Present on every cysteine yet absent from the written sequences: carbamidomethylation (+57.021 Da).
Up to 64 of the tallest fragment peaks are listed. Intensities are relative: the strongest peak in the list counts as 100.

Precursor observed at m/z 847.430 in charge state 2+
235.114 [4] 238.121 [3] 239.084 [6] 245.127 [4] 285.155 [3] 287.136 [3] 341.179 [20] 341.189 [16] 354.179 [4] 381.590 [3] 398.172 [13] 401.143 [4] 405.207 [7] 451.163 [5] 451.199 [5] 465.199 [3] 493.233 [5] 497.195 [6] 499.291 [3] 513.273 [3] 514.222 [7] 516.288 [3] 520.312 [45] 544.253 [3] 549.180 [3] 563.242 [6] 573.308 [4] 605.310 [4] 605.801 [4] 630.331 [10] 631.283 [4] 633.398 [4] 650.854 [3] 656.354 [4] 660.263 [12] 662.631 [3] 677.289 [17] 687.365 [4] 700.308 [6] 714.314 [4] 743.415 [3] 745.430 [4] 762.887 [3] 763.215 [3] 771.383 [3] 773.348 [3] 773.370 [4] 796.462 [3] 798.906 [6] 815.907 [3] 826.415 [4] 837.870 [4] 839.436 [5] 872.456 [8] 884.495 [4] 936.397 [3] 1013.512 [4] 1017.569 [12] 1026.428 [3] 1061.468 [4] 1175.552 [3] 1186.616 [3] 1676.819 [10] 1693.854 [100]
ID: LGNNDYPTWIPLYK
Confidence: probable, 90%
PTMs: none | Theoretical neutral mass: 1692.8512 Da | Explained intensity: 45% | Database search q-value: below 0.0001 | Source protein: Uncharacterized protein (Amuc_1988, B2UNT3) | Measured neutral mass: 1692.845 Da | Residues the ladder does not order: L1-N3, N4-D5, P7-W9, P11-K14
Fragment matches:
235.114 [4](?) 238.121 [3](?) 239.084 [6](?) 245.127 [4](?) 285.155 [3](b3) 287.136 [3](?) 341.179 [20](?) 341.189 [16](?) 354.179 [4](?) 381.590 [3](?) 398.172 [13](?) 401.143 [4](GNND internal) 405.207 [7](?) 451.163 [5](?) 451.199 [5](?) 465.199 [3](?) 493.233 [5](?) 497.195 [6](b5-NH3) 499.291 [3](?) 513.273 [3](?) 514.222 [7](b5) 516.288 [3](?) 520.312 [45](y4) 544.253 [3](?) 549.180 [3](?) 563.242 [6](?) 573.308 [4](?) 605.310 [4](?) 605.801 [4](?) 630.331 [10](?) 631.283 [4](?) 633.398 [4](y5) 650.854 [3](?) 656.354 [4](?) 660.263 [12](b6-NH3) 662.631 [3](?) 677.289 [17](b6) 687.365 [4](?) 700.308 [6](?) 714.314 [4](?) 743.415 [3](?) 745.430 [4](?) 762.887 [3](?) 763.215 [3](?) 771.383 [3](?) 773.348 [3](?) 773.370 [4](?) 796.462 [3](?) 798.906 [6](?) 815.907 [3](?) 826.415 [4](?) 837.870 [4](?) 839.436 [5](?) 872.456 [8](?) 884.495 [4](?) 936.397 [3](?) 1013.512 [4](?) 1017.569 [12](y8) 1026.428 [3](?) 1061.468 [4](b9) 1175.552 [3](?) 1186.616 [3](?) 1676.819 [10](?) 1693.854 [100](parent)

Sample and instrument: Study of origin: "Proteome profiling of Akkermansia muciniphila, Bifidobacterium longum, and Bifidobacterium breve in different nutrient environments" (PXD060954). This one is from Akkermansia muciniphila ATCC BAA-835. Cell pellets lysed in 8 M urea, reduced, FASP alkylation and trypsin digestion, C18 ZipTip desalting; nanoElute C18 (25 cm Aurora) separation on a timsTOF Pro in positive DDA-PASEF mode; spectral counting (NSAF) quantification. The sample: strain: ATCC BAA-835; treatment: monoculture; medium: BHI base medium; material: cell pellet; time: 24 h. The proteins underwent trypsin digestion. Mass spectrometer: timsTOF Pro.